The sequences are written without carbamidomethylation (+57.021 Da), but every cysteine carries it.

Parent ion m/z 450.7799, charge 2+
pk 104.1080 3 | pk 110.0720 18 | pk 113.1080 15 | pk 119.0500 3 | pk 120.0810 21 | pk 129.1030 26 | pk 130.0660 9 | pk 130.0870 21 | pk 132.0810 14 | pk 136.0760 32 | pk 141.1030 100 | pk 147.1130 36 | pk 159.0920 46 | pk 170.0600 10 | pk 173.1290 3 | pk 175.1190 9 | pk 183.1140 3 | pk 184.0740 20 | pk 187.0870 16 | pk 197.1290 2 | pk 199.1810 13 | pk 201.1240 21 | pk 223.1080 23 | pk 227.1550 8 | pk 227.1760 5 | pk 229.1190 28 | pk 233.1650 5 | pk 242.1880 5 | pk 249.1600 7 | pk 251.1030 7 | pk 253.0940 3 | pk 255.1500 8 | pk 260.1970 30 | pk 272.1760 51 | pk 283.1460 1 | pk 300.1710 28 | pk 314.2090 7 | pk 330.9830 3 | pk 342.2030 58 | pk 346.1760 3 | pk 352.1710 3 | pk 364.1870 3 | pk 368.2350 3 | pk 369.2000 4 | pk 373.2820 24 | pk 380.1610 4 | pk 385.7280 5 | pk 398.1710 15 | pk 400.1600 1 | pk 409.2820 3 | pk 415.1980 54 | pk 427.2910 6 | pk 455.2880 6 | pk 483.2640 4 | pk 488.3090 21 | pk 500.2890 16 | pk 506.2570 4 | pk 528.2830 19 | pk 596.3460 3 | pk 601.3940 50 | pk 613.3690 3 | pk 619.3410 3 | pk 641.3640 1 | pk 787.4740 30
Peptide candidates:
* IWLDLIK (high, 99%)
Formula: C45H73N9O10; Cleavages seen: 6 of 6; Protein's organism: Neurospora crassa
What each peak is: 129.1030: y1-H2O, 130.0870: y1-NH3, 147.1130: y1, 159.0920: imm W, 242.1880: y2-H2O, 260.1970: y2, 272.1760: a2, 300.1710: b2, 342.2030: internal LDL, 373.2820: y3, 385.7280: y6-NH3(2+), 415.1980: internal WLD, 455.2880: internal LDLI, 488.3090: y4, 500.2890: a4, 528.2830: b4, 601.3940: y5, 613.3690: a5, 641.3640: b5, 787.4740: y6

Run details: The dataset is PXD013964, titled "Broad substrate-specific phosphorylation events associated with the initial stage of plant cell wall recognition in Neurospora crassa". The sample under study is from Neurospora crassa. Conditions of this sample: strain: FGSC 2489; genotype: wild type; medium: Vogel's salts, pre-grown on 2% sucrose; treatment: cellobiose; dose: 0.5%; time: 2 minute. Protein cleavage by trypsin. Instrument for these spectra: Q Exactive.